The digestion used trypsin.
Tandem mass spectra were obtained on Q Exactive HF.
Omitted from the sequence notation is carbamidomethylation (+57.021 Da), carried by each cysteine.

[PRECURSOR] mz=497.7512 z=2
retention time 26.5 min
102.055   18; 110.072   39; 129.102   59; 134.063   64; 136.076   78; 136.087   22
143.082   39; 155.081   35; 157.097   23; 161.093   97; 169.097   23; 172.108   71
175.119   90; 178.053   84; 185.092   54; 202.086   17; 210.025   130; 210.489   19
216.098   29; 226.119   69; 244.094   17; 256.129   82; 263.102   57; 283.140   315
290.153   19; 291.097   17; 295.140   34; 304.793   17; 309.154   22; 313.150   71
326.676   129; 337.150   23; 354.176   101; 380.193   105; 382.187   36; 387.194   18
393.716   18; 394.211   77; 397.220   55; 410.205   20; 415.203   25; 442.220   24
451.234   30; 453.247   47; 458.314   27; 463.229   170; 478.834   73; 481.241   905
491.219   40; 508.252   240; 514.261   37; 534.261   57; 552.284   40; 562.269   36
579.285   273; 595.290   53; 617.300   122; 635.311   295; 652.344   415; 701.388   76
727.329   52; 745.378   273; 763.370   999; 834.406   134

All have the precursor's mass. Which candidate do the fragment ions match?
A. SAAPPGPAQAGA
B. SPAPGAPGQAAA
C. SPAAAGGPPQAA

The answer is B, SPAPGAPGQAAA. Matched b and y ion counts: 2 for A, 9 for B and 4 for C.

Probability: 98%
Peak assignments:
y2 161.093
y6 514.261
b2 185.092
b3 256.129
b5 410.205
b6 481.241
b8 635.311
b9 763.370
b10 834.406
y2-H2O 143.082
b6-H2O 463.229
b8-H2O 617.300
a2 157.097
a6 453.247
PG internal 155.081
PA internal 169.097
APG internal 226.119
PGQ internal 283.140
APGQ internal 354.176
PGAPG internal 380.193
PGAPGQ internal 508.252